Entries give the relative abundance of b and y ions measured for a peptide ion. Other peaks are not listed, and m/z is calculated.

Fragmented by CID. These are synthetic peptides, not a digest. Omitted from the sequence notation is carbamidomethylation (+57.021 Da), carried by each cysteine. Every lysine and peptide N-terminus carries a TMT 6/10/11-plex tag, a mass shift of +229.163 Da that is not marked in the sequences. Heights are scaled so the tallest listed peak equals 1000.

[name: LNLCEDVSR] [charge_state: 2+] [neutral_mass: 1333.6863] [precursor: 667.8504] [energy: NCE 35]
#m/z  Height  assignment
262.151  20  y2
343.254  150  b1
361.219  530  y3
457.297  140  b2
476.246  150  y4
570.381  130  b3
605.289  30  y5
730.412  110  b4
765.320  90  y6
859.455  180  b5
878.404  100  y7
974.481  1000  b6
992.447  250  y8
1073.550  140  b7
1160.582  110  b8
//

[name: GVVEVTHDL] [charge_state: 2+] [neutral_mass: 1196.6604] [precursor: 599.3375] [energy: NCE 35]
#m/z  Height  assignment
384.188  110  y3
386.260  20  b2
476.277  170  b7++
485.235  110  y4
533.790  1000  b8++
584.304  40  y5
614.371  140  b4
713.440  200  b5
814.487  340  b6
//

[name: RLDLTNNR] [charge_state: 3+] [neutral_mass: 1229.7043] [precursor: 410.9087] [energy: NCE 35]
#m/z  Height  assignment
175.119  40  y1
193.639  30  b1++
289.162  20  y2
307.695  1000  b3++
309.172  20  y5++
364.237  50  b4++
366.685  10  y6++
386.271  30  b1
403.205  70  y3
423.227  10  y7++
471.782  90  b6++
504.252  100  y4
528.804  80  b7++
617.337  300  y5
//

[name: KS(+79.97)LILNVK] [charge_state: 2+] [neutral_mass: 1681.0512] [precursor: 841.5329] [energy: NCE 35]
#m/z  Height  assignment
376.276  800  y1
408.281  10  y5++
475.344  410  y2
490.801  40  b4++
547.343  30  b5++
587.428  590  b1
589.387  720  y3
604.364  160  b6++
653.899  240  b7++
702.471  1000  y4
754.426  170  b2
815.555  440  y5
867.510  60  b3
928.639  980  y6
980.595  560  b4
1093.679  320  b5
1095.638  200  y7
1207.722  240  b6
1306.790  320  b7
//